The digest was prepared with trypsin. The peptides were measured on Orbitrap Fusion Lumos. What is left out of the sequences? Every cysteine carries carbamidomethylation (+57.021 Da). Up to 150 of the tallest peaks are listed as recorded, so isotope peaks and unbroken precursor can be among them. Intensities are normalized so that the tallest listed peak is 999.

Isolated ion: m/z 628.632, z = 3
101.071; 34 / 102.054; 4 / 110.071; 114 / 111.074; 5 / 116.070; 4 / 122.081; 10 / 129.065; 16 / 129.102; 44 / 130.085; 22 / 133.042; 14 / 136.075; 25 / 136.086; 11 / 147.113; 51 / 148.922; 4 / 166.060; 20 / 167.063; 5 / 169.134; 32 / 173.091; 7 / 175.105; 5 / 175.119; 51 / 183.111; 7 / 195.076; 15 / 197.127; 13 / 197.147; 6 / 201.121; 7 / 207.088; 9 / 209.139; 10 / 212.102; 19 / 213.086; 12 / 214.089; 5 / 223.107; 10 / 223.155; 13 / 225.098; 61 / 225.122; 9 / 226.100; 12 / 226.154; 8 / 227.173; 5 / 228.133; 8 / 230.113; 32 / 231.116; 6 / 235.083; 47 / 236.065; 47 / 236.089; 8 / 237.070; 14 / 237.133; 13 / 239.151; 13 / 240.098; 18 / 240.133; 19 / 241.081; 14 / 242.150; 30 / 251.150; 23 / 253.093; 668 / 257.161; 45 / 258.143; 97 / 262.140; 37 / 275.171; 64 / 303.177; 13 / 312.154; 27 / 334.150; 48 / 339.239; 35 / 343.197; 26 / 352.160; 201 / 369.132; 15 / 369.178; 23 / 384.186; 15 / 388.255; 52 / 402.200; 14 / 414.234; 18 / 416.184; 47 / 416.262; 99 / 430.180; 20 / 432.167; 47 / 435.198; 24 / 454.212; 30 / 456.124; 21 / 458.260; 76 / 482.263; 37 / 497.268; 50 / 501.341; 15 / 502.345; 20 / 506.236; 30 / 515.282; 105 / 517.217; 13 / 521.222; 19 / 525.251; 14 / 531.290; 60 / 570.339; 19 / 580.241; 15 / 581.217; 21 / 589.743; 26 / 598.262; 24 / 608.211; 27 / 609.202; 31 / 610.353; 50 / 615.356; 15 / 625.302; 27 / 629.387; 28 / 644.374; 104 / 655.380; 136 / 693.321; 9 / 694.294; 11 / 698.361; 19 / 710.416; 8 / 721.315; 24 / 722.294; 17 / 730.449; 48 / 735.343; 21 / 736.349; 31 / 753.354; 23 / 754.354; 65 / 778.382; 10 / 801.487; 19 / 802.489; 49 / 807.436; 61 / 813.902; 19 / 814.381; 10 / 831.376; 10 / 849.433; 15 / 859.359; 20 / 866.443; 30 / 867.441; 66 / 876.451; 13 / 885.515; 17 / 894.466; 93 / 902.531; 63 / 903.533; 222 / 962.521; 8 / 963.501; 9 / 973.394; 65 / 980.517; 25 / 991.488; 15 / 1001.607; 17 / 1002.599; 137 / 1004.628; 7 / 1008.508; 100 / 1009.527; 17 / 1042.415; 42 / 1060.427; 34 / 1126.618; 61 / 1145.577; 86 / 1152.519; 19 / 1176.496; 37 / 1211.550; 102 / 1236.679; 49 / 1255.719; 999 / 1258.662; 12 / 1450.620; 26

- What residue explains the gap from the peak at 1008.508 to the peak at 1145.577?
  Gap of 137.069 observed, consistent with residue mass 137.059 for histidine (H).

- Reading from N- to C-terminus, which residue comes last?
  Arginine, i.e. R.

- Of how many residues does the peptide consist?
  Number of residues: 15.

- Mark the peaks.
  110.071 -> immonium H, 644.374 -> y5, 1008.508 -> y8, 416.262 -> y3, 894.466 -> y7, 1145.577 -> y9, 973.394 -> b8-NH3, 807.436 -> y6, 531.290 -> y4, 175.119 -> y1, 101.071 -> a1, 1060.427 -> b9-NH3, 230.113 -> a2, 609.202 -> b5-NH3, 1450.620 -> b12-H2O, 136.075 -> immonium Y, 721.315 -> b6-H2O, 430.180 -> b7-NH3²⁺, 859.359 -> b7-NH3, 813.902 -> y13²⁺, 698.361 -> y11²⁺, 240.098 -> b2-H2O, 722.294 -> b6-NH3, 991.488 -> y8-NH3, 241.081 -> b2-NH3, 133.042 -> immonium C(cam), 876.451 -> y7-H2O, 303.177 -> y2, 1258.662 -> y10, 778.382 -> y12²⁺, 231.116 -> a2 13C, 111.074 -> immonium H 13C, 102.054 -> immonium E

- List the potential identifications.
  QEACHLHNSYLDLQR
Certainty: 99%
Likely interfering peptide: DHVTATQLIQK [z=2] - 147.113 -> y1, 253.093 -> b2, 275.171 -> y2, 352.160 -> b3, 388.255 -> y3, 501.341 -> y4, 730.449 -> y6, 753.354 -> b7, 801.487 -> y7, 866.443 -> b8, 902.531 -> y8, 1001.607 -> y9